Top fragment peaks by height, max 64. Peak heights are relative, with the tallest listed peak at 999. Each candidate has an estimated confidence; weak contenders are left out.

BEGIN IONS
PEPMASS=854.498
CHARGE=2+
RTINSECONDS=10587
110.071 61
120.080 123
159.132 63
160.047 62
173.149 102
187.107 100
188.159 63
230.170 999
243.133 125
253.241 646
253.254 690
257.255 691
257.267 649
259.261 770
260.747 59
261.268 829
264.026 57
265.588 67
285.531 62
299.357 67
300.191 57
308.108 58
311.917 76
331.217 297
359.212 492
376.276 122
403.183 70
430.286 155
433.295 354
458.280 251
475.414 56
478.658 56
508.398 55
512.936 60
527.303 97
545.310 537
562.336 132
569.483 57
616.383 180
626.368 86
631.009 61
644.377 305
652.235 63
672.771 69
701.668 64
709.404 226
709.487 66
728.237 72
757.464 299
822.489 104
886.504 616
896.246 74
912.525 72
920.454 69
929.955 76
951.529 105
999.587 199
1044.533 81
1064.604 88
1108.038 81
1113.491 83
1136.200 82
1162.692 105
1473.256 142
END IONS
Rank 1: [TMT6plex]-EVSVLELFEGK[TMT6plex] (prob. 99%)
Elemental formula: C73[13C]8H132N14[15N]2O23; Calculated monoisotopic mass: 1706.9860 Da; Matched intensity: 46%; Bond coverage: 10 of 10; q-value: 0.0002; Protein's organism: Mytilus galloprovincialis; Order not shown by the fragments: none
Peak assignments:
intact tag 230.170
b6 886.504
b3 545.310
b1 359.212
y2 433.295
b4 644.377
b5 757.464
a1 331.217
b2 458.280
y4 709.404
b7 999.587
a4 616.383
a2 430.286
y3 562.336
immonium F 120.080
y1 376.276
y6 951.529
y5 822.489
b3-H2O 527.303
y7 1064.604
b4-H2O 626.368
internal-SVL 300.191

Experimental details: In terms of species, the sample is from Mytilus galloprovincialis. Recorded for this sample: material: oocytes; multiplexed conditions: seawater control, DMSO 1.5 M, ethylene glycol 1.5 M, each cryoprotectant with flash freezing or monitored slow freezing; fraction: 5. Peptides were produced with trypsin as the protease. MS instrument: LTQ Orbitrap Elite.